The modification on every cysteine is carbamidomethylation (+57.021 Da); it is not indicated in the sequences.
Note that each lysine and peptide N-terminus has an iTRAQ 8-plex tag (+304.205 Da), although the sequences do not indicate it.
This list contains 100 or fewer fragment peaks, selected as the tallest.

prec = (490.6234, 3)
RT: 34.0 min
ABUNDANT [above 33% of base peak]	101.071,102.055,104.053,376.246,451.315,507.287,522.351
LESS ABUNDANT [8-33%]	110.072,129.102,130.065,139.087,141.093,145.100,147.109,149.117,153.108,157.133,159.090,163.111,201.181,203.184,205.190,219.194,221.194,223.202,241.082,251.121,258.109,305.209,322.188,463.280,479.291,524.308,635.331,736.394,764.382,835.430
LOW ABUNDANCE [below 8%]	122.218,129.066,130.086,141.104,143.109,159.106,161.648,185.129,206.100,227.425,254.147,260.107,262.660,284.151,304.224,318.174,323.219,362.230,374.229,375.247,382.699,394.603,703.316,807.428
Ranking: {"AMQEALAK": "firm, 99%"}
Modified residues: only the fixed ones | Chemical formula: C50[13C]14H112N16[15N]2O18S | Mass error: -3.4 ppm | Matched intensity: 47% | Backbone bonds with an ion: 6 of 7 | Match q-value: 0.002 | Taxon: Capra hircus | Neutral mass: 1468.848 Da
Peak assignments: 101.07 (imm. Q) | 102.06 (imm. E) | 104.05 (imm. M) | 305.21 (tag ion) | 376.25 (b1) | 451.32 (y1) | 479.29 (a2) | 507.29 (b2) | 522.35 (y2) | 736.39 (a4) | 764.38 (b4) | 807.43 (a5) | 835.43 (b5)

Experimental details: Organism of origin: Capra hircus. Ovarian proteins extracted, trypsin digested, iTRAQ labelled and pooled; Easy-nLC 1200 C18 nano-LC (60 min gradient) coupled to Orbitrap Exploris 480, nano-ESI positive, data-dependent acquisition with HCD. Sample details: strain: Anhui white goat; material: ovary; itraq mix: prepubertal and pubertal ovaries. Proteolysis was carried out with trypsin.